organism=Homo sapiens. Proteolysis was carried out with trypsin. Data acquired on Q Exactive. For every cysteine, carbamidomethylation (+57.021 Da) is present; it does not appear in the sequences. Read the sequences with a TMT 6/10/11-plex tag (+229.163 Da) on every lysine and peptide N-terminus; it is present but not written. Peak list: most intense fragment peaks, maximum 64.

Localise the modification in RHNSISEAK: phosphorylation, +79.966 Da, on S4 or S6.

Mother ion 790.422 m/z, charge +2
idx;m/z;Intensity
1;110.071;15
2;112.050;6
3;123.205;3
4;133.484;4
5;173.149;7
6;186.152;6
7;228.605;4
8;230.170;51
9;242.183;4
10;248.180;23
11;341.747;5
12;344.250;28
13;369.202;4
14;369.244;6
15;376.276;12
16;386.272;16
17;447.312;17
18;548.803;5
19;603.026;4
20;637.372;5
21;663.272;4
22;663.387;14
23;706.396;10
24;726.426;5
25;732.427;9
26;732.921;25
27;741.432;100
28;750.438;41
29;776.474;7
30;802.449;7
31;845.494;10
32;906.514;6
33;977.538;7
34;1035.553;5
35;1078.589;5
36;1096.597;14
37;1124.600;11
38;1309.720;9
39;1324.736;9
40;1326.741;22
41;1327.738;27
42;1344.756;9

Agreement with y4 at 663.387 and y5 at 776.474 is found for S4 but not for S6. The site is S4, and the peptide is written RHNS(+79.97)ISEAK.

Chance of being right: 99%
Annotated peaks:
ion	m/z
immonium H	110.071
whole tag	230.170
y1	376.276
b1	386.272
y2	447.312
y8-H3PO4(2+)	548.803
b3	637.372
y4	663.387
b4-H3PO4	706.396
precursor-H3PO4(2+)	741.432
y5	776.474
y6-H3PO4	845.494
b6-H3PO4	906.514
b7-H3PO4	1035.553
y8-H3PO4	1096.597